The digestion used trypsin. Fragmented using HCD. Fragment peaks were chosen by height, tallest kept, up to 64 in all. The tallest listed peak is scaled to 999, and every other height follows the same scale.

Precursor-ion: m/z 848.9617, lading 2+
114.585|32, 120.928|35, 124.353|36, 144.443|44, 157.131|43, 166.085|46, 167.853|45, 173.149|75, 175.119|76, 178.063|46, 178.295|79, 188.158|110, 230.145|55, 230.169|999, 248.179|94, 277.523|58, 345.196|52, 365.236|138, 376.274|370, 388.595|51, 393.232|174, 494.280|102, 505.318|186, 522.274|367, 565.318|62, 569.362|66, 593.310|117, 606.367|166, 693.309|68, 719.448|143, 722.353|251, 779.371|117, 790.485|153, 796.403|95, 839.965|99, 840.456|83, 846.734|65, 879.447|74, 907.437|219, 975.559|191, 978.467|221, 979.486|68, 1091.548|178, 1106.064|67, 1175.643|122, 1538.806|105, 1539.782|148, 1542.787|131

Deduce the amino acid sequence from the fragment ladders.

Precursor: m/z 848.9617; charge: 2+; neutral mass: 1695.909 Da.

The y series is read from the C-terminus and starts from water plus a proton (19.018):
y1 376.274: +357.256 = K(+229.16)
y2 505.318: +129.044 = E
y3 606.367: +101.049 = T
y4 719.448: +113.081 = L/I
y5 790.485: +71.037 = A
y7 975.559: +185.074 = possibly A + N, or G + Q (order not shown)
y9 1175.643: +200.084 = possibly A + E (order not shown)
MH+ exceeds the last y ion by 521.27, corresponding to possibly E + Y, after taking off the terminal +229.16 (order not shown)

We read the b series from the N-terminus, starting from a proton (1.007):
b1 393.232: +392.225 = Y with the terminal +229.16
b2 522.274: +129.042 = E
b3 593.310: +71.036 = A
b4 722.353: +129.043 = E
b5 779.371: +57.018 = G
b6 907.437: +128.066 = Q
b7 978.467: +71.030 = A
b8 1091.548: +113.081 = L/I
Gap from the last b ion to MH+ - H2O: 587.36 = a gap, left open

matched_peptide = (+229.16)-YEAEGQALTEK(+229.16); calculated_mass = 1695.909 Da. Caveat: nothing in these steps tells L from I.

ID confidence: very strong
Fragment assignments:
230.169	tag ion
365.236	a1
376.274	y1
393.232	b1
494.280	a2
505.318	y2
522.274	b2
565.318	a3
593.310	b3
606.367	y3
719.448	y4
722.353	b4
779.371	b5
790.485	y5
907.437	b6
975.559	y7
978.467	b7
1091.548	b8
1175.643	y9